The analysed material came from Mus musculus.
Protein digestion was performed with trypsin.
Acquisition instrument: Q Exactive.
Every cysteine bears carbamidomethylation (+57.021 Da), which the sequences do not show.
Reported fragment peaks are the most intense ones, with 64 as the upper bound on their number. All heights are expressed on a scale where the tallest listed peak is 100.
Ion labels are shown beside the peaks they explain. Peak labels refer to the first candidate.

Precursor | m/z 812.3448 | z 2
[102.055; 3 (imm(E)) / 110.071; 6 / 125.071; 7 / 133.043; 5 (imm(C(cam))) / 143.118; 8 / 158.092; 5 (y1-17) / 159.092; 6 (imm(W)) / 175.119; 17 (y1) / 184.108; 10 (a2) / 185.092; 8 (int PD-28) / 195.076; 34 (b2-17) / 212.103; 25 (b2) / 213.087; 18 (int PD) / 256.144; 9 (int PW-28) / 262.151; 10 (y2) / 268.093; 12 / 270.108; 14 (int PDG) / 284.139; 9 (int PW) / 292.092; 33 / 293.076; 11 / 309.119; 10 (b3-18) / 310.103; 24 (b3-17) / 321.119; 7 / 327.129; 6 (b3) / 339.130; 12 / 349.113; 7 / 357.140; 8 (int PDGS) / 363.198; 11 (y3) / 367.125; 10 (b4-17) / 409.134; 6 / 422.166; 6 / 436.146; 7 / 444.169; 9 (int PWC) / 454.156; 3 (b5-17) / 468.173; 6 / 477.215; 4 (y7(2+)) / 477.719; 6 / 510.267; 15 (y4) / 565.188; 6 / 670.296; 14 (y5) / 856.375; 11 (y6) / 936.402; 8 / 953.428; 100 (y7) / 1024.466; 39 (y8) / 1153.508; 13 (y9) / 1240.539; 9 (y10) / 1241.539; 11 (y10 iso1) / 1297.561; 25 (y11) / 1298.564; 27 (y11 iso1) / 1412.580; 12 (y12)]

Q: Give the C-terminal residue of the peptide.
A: Arginine, symbol R.

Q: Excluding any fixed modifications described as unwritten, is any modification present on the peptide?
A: No modifications to list.

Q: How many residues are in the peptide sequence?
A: Length: 14 residues.

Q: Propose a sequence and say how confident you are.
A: NPDGSEAPWCFTSR
Certainty: 0.99
Close rivals: n/a

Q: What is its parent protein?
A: Hepatocyte growth factor-like protein (Mst1, P26928), residues 343 to 356.

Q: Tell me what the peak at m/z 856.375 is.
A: Identity of m/z 856.375: y6 - the last 6 residues (WCFTSR), charge 1+.

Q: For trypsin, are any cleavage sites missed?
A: Zero.